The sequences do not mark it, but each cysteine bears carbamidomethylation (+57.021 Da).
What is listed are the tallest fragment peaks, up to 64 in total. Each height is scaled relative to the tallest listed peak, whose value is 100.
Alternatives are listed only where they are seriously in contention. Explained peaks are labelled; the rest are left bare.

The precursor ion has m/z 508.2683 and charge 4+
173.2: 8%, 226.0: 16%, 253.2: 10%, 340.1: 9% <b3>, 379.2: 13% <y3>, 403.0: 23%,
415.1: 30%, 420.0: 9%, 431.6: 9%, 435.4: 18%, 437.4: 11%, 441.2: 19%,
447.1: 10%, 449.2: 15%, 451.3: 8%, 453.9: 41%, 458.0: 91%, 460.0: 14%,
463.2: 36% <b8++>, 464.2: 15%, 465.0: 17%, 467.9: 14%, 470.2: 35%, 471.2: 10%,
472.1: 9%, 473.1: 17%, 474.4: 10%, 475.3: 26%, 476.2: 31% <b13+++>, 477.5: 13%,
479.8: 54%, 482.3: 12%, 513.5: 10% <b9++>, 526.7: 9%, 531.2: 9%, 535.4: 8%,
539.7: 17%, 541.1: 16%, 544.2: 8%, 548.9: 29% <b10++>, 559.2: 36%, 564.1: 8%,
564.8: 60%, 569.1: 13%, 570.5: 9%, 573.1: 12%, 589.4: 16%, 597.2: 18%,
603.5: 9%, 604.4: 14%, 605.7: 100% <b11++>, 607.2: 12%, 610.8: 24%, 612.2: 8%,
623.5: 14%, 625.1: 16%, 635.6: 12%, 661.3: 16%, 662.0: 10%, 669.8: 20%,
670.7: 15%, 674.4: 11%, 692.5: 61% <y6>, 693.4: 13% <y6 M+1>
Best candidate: DSHSQVRNTANKSLLRFG - 99%
PTMs: none
Calculated monoisotopic mass: 2029.0453 Da
Error: -0.6 ppm
Share of listed intensity explained: 23%
Bonds covered: 8 of 17
Protein match: eIF-2-alpha kinase activator gcn1 (gcn1, Q10105)
Protein positions: 1533-1550
Protein's organism: Schizosaccharomyces pombe
Observed mass: 2029.044 Da

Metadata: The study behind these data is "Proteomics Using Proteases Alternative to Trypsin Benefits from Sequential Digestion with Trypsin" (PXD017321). This sample is of Schizosaccharomyces pombe OY26 origin. Sample details: strain: oy26; material: whole cell lysate; extract: in-gel digest with AspN. For digestion, Asp-N was used. Spectra were acquired by CID fragmentation; the instrument was LTQ Orbitrap Elite. Fragment m/z values are accurate only to about 0.5.